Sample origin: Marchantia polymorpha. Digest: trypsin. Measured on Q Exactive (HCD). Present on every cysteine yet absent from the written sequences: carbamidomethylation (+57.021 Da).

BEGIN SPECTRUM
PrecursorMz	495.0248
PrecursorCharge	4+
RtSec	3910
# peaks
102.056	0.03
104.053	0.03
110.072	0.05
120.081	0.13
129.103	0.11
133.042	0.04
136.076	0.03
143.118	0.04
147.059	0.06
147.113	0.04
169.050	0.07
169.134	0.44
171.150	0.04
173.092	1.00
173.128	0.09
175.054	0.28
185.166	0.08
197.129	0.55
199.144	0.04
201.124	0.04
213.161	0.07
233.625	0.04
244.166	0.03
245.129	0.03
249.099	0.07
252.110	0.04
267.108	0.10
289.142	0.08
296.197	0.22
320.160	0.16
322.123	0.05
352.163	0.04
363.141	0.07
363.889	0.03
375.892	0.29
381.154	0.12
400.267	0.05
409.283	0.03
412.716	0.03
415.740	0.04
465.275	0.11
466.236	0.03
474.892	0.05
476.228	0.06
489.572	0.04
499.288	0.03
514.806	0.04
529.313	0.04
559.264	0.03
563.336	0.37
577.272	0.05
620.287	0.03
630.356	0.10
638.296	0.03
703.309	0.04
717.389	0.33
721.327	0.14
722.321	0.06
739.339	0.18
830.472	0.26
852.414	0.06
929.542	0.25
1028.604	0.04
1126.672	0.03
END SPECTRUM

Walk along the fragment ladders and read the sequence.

Given a precursor m/z of 495.0248 and a charge of 4+, the neutral mass equals 1976.070 Da.

For the y series, read from the C-terminus and start from water plus a proton (19.018):
y1 147.113: +128.095 = K
y2 244.166: +97.053 = P
y3 400.267: +156.101 = R
y4 529.313: +129.046 = E
y5 630.356: +101.043 = T
y6 717.389: +87.033 = S
y7 830.472: +113.083 = L/I
y8 929.542: +99.070 = V
y9 1028.604: +99.062 = V
From the last y ion to the whole peptide (MH+): 948.47 = an unresolved gap

The b ions, taken from the N-terminus, build up from a proton (1.007):
b2 267.108: +266.101 = a gap consistent with E + H
b3 381.154: +114.046 = N
b? 739.339: +358.185 = an unresolved gap
b? 852.414: +113.075 = L/I

Joining the ladders at b 852.414 and y 1028.604: 97.07 = P

Together the steps give {266.101}N{358.185}LPVVLSTERPK, with each open stretch written as its mass. Each L may be isoleucine.

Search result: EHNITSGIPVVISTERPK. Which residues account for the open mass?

266.101 = EH (calculated 266.102)
358.185 = ITSG (calculated 358.185)
Its calculated mass is 1976.069 Da, and the precursor gives 1976.070.

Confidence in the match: 99%
Identified fragments: 147.113 y1; 244.166 y2; 400.267 y3; 529.313 y4; 630.356 y5; 717.389 y6; 830.472 y7; 415.740 y7++; 929.542 y8; 465.275 y8++; 1028.604 y9; 514.806 y9++; 563.336 y10++; 375.892 y10+++; 267.108 b2; 381.154 b3; 739.339 b7; 852.414 b8; 129.103 y1-H2O; 249.099 b2-H2O; 363.141 b3-H2O; 476.228 b4-H2O; 577.272 b5-H2O; 289.142 b5-H2O++; 721.327 b7-H2O; 722.321 b7-NH3; 466.236 b9-H2O++; 102.056 a1; 169.134 internal PV-CO; 171.150 internal VV-CO; 173.128 internal IS-CO; 185.166 internal VI-CO; 197.129 internal PV; 199.144 internal VV; 201.124 internal IS; 213.161 internal VI; 252.110 internal HN; 296.197 internal PVV; 409.283 internal IPVV; 110.072 immonium H